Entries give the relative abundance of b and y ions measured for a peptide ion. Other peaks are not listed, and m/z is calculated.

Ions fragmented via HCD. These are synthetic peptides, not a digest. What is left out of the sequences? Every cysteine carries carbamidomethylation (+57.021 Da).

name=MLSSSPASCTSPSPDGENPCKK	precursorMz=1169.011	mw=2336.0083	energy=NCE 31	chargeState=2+
m/z	relative abundance	ion
832.398	100	y_7
1228.563	100	y_11
532.291	91	y_4
916.401	73	y_17++
1044.478	62	y_9
245.132	43	b_2
1315.595	42	y_12
646.334	41	y_5
332.164	28	b_3
1416.642	24	y_13
275.208	17	y_2
506.228	17	b_5
1046.949	16	y_20++
959.917	16	y_18++
1576.673	16	y_14
1131.510	15	y_10
1831.795	15	y_17
1663.705	10	y_15
435.238	10	y_3
674.318	8	b_7
1003.433	7	y_19++
1022.428	6	b_10
1109.460	5	b_11
1293.545	5	b_13
788.840	5	y_14++
147.113	5	y_1
419.196	4	b_4

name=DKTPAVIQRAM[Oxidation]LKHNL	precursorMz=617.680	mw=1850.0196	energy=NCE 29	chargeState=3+
m/z	relative abundance	ion
753.932	100	y_13++
244.129	75	b_2
345.177	34	b_3
383.204	22	y_3
612.335	11	b_6
132.102	7	y_1
669.887	7	y_11++
246.145	6	y_2
705.406	5	y_12++
620.353	4	y_10++
173.092	2	b_3++

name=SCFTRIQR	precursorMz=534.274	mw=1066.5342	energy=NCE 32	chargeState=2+
m/z	relative abundance	ion
175.119	100	y_1
248.070	68	b_2
893.430	58	b_7
416.262	23	y_3
652.287	17	b_5
303.178	17	y_2
410.743	17	y_6++
765.371	15	b_6
490.758	10	y_7++
395.138	4	b_3

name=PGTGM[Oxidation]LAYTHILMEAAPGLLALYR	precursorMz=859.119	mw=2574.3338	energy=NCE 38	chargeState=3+
m/z	relative abundance	ion
902.546	100	y_8
523.242	86	b_10++
1417.787	40	y_13
579.784	40	b_11++
1304.703	33	y_12
908.418	32	b_9
175.119	29	y_1
973.583	28	y_9
1044.620	28	y_10
1173.663	27	y_11
155.081	26	b_2
636.326	17	b_12++
805.493	14	y_7
522.303	14	y_4
635.388	13	y_5
807.371	12	b_8
644.307	12	b_7
1530.871	9	y_14
748.472	8	y_6
460.186	7	b_5
256.129	7	b_3
451.777	7	y_8++

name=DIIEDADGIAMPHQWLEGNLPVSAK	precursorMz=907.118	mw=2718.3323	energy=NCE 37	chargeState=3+
m/z	relative abundance	ion
229.118	100	b_2
501.303	91	y_5
305.182	51	y_3
147.113	20	y_1
785.452	19	y_8
788.418	18	y_14++
342.202	16	b_3
914.494	15	y_9
218.150	15	y_2
1027.578	14	y_10
1213.658	14	y_11
1575.828	11	y_14
739.891	10	y_13++
614.387	10	y_6
1341.716	8	y_12
404.250	5	y_4
471.245	5	b_4
586.272	4	b_5
1478.775	4	y_13
974.509	3	y_18++
829.357	2	b_8
1189.576	2	y_22++
657.309	2	b_6
728.430	2	y_7
1777.905	2	y_16
1067.541	2	y_20++
1125.055	1	y_21++
853.938	1	y_15++
889.456	1	y_16++

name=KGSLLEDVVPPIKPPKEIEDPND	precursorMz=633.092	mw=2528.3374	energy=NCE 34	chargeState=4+
m/z	relative abundance	ion
842.462	100	b_8
794.914	90	y_14++
743.393	83	b_7
345.140	74	y_3
941.530	24	b_9
134.045	19	y_1
499.324	16	b_5
628.366	13	b_6
844.449	12	y_15++
1153.537	11	y_10
248.088	10	y_2
746.388	10	y_13++
372.200	9	b_7++
386.240	8	b_4
460.167	8	y_4
421.735	3	b_8++
641.320	3	y_11++
530.279	3	y_14+++
314.687	2	b_6++
624.864	2	b_12++
715.376	2	y_19+++
914.533	1	b_17++
1056.484	1	y_9
273.156	1	b_3
799.441	1	b_22+++
1281.632	1	y_11
589.210	1	y_5

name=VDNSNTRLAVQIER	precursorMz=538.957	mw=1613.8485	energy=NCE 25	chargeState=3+
m/z	relative abundance	ion
758.397	100	y_13++
700.884	99	y_12++
643.862	24	y_11++
215.103	21	b_2
644.373	20	y_5
600.346	13	y_10++
545.304	10	y_4
543.325	5	y_9++
417.246	5	y_3
486.249	4	b_9++
715.410	3	y_6
329.146	3	b_3
971.490	2	b_9
175.119	2	y_1
322.690	2	y_5++
450.730	2	b_8++
492.801	2	y_8++
304.162	2	y_2
273.156	1	y_4++
535.783	1	b_10++
394.188	1	b_7++
828.494	1	y_7
416.178	1	b_4
599.812	1	b_11++
787.369	1	b_7
1070.559	1	b_10
900.453	1	b_8
530.221	1	b_5
656.354	1	b_12++
358.208	1	y_6++
209.126	1	y_3++
414.751	1	y_7++
720.876	1	b_13++
631.268	1	b_6

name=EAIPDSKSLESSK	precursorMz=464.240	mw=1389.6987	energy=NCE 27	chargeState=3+
m/z	relative abundance	ion
539.275	100	y_10++
433.235	10	y_8++
490.748	9	y_9++
201.087	5	b_2
650.336	5	y_6
595.817	5	y_11++
865.463	4	y_8
321.177	3	y_3
450.219	2	y_4
980.490	2	y_9
147.113	1	y_1
563.304	1	y_5
314.171	1	b_3
234.145	1	y_2
778.430	1	y_7
389.719	1	y_7++
1077.542	1	y_10
631.335	1	y_12++
325.671	1	y_6++
526.251	1	b_5
282.155	1	y_5++
411.224	1	b_4

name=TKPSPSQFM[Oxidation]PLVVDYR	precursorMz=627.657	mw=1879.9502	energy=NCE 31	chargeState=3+
m/z	relative abundance	ion
861.483	100	y_7
338.182	69	y_2
651.346	40	y_5
230.150	22	b_2
552.278	22	y_4
873.446	14	b_8
726.378	14	b_7
826.411	11	y_14++
431.245	11	y_7++
1020.482	10	b_9
764.430	10	y_6
734.369	8	y_12++
453.209	6	y_3
175.119	6	y_1
510.745	5	b_9++
437.227	5	b_8++
1008.518	4	y_8
1155.587	3	y_9
363.693	2	b_7++
504.763	2	y_8++
414.235	2	b_4
772.395	1	b_14++
777.885	1	y_13++
598.320	1	b_6
1230.619	1	b_11
615.813	1	b_11++
559.271	1	b_10++
326.177	1	y_5++
327.203	1	b_3
1370.677	1	y_11
665.347	1	b_12++
1467.730	1	y_12
299.663	1	b_6++
1283.645	1	y_10
578.297	1	y_9++
1554.762	1	y_13

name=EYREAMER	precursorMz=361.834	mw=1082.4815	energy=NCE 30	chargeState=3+
m/z	relative abundance	ion
175.119	100	y_1
304.162	60	y_2
435.202	47	y_3
396.195	12	y_6++
477.727	12	y_7++
506.239	10	y_4
449.214	8	b_3

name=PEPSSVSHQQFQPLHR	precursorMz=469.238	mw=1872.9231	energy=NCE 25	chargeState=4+
m/z	relative abundance	ion
549.950	100	y_14+++
522.315	91	y_4
227.103	46	b_2
539.252	40	b_10++
612.786	21	b_11++
261.661	18	y_4++
312.178	13	y_2
775.895	10	y_13++
732.379	9	y_12++
676.815	8	b_12++
425.262	6	y_3
175.119	6	y_1
639.329	6	y_10++
463.254	5	y_7++
650.373	5	y_5
498.219	3	b_5
475.222	3	b_9++
527.283	3	y_8++
595.812	3	y_9++
797.442	3	y_6
517.599	2	y_13+++
688.863	2	y_11++
411.193	1	b_8++
397.544	1	y_9+++
597.288	1	b_6
156.593	1	y_2++
925.500	1	y_7
399.224	1	y_6++
325.690	1	y_5++
426.555	1	y_10+++
459.578	1	y_11+++

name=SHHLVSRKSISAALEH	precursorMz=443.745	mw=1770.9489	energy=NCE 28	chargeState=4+
m/z	relative abundance	ion
156.077	100	y_1
225.098	78	b_2
469.241	67	y_4
516.627	67	y_14+++
398.203	41	y_3
540.278	30	y_5
285.119	28	y_2
362.157	23	b_3
627.310	20	y_6
435.246	19	b_12+++
516.789	15	b_9++
382.556	14	b_10+++
475.241	13	b_4
599.831	12	y_11++
573.331	11	b_10++
235.124	11	y_4++
687.884	11	b_13++
411.567	10	b_11+++
649.365	9	y_12++
458.925	8	b_13+++
652.365	7	b_12++
616.847	7	b_11++
314.158	6	y_6++
473.272	6	b_8++
470.940	6	y_13+++
270.642	5	y_5++
562.313	5	y_15+++
287.658	5	b_5++
705.907	3	y_13++
400.223	3	y_11+++
199.605	3	y_3++
744.426	3	b_14++
238.124	3	b_4++
344.861	3	b_9+++
433.246	2	y_12+++
409.225	2	b_7++
539.634	2	b_15+++
556.315	2	y_10++
496.620	1	b_14+++
331.174	1	b_6++
181.582	1	b_3++

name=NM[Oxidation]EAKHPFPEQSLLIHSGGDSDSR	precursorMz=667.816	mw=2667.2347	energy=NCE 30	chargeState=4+
m/z	relative abundance	ion
849.408	100	y_16++
262.151	67	y_2
566.608	55	y_16+++
486.224	34	b_8++
780.312	30	y_8
659.328	29	b_17+++
803.038	27	b_22+++
803.059	27	y_22+++
459.189	26	y_9++
917.371	24	y_9
971.440	23	b_8
262.086	20	b_2
630.317	15	b_16+++
647.982	13	y_18+++
736.360	13	y_14++
736.366	13	y_20+++
800.882	12	y_15++
693.280	12	y_7
464.210	12	y_4
175.119	11	y_1
672.331	11	y_13++
412.690	11	b_7++
819.901	10	b_14++
1030.455	8	y_10
572.273	7	y_11++
693.668	6	y_19+++
599.271	5	b_10++